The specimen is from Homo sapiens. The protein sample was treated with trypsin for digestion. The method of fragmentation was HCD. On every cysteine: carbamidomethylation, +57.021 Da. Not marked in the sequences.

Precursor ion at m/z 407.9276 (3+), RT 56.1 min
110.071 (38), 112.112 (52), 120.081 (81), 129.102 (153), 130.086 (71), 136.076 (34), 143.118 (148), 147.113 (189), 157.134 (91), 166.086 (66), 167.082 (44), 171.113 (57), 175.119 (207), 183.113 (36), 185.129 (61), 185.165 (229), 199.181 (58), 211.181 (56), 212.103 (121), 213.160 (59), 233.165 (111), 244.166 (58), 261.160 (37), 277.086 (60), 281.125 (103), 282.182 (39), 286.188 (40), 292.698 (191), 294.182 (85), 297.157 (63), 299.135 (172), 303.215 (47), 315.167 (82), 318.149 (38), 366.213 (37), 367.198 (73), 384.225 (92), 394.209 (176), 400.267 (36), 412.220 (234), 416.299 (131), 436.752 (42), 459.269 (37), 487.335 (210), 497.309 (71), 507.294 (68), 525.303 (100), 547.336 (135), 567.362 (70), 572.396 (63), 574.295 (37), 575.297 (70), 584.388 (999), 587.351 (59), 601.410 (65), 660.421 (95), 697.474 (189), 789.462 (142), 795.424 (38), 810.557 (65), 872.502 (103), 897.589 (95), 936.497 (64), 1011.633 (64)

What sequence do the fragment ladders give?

With a charge of 3+, the precursor at m/z 407.9276 amounts to 1220.761 Da as a neutral molecule.

In the y series, reading runs from the C-terminus and begins at water plus a proton (19.018):
y1 175.119: +156.101 = R
y2 303.215: +128.096 = K
y3 416.299: +113.084 = L/I
y4 487.335: +71.036 = A
y5 584.388: +97.053 = P
y6 697.474: +113.086 = L/I
y7 810.557: +113.083 = L/I
y8 897.589: +87.032 = S
y9 1011.633: +114.044 = N
MH+ - last y ion: 210.14 = a gap that may be L/I + P (this step gives no order)

Series: b; read from: N-terminus; start: a proton (1.007):
b ion 412.220: +411.213 = an unread stretch
b ion 525.303: +113.083 = L/I

Combined: <210.14>NSLLPALKR. These steps give only the mass of each gap. Each L may be isoleucine.

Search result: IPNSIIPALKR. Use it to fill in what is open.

210.14 Da is IP, whose residues add up to 210.137.
Calculated mass 1220.760 Da; observed 1220.761 Da.

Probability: 0.99
Matched peaks: int(AL-CO) = 157.134; y_1 = 175.119; int(AL) = 185.129; int(PN) = 212.103; int(PNS-H2O) = 281.125; int(IPA) = 282.182; y_2-NH3 = 286.188; y_5++ = 292.698; int(NSI-H2O) = 297.157; int(PNS) = 299.135; y_2 = 303.215; int(NSI) = 315.167; a_4 = 384.225; b_4-H2O = 394.209; b_4 = 412.220; y_3 = 416.299; y_4 = 487.335; y_9-H2O++ = 497.309; b_5-H2O = 507.294; b_5 = 525.303; y_5-NH3 = 567.362; y_5 = 584.388; y_6 = 697.474; y_7 = 810.557; y_8 = 897.589; y_9 = 1011.633